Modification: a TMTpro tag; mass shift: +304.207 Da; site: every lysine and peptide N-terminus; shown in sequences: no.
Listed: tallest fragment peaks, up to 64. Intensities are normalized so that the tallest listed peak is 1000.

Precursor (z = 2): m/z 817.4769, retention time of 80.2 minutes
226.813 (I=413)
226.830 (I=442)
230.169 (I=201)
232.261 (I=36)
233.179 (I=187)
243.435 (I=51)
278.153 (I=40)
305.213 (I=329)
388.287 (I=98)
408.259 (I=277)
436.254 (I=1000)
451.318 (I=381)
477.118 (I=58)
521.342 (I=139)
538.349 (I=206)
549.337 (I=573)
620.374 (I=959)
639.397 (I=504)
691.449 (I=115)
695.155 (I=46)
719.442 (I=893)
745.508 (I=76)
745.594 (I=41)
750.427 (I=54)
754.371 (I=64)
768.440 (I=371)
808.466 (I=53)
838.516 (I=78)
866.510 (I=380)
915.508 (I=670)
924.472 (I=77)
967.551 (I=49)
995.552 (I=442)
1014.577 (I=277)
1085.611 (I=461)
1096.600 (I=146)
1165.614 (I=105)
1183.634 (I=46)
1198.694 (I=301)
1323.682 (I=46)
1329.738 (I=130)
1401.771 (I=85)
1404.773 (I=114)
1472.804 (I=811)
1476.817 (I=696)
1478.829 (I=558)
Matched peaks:
- 436.254: b1
- 620.374: b3
- 719.442: b4
- 915.508: y5
- 549.337: b2
- 639.397: y3
- 1085.611: y7
- 995.552: b6
- 451.318: y1
- 866.510: b5
- 768.440: y4
- 305.213: intact tag
- 1198.694: y8
- 408.259: a1
- 1014.577: y6
- 538.349: y2
- 1096.600: b7
- 521.342: a2
- 691.449: a4
- 1165.614: b8-H2O
- 838.516: a5
- 750.427: y4-H2O
- 808.466: prec-H2O^2
- 967.551: a6
- 1183.634: b8
What it could be:
1) MIAVFETSK - firm
PTMs: only the fixed ones; Calculated monoisotopic mass: 1632.9406 Da; Error: -0.8 ppm; Share of listed intensity explained: 67%; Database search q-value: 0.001; From protein: Peptidyl-prolyl cis-trans isomerase (ppiA, Q6MRB4); Protein positions: 44-52; Species: Bdellovibrio bacteriovorus; Termini: one end was not made by the enzyme; Stretches of unproven order: none

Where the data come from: Proteolytic enzyme: trypsin. Acquisition was done on Orbitrap Fusion Lumos.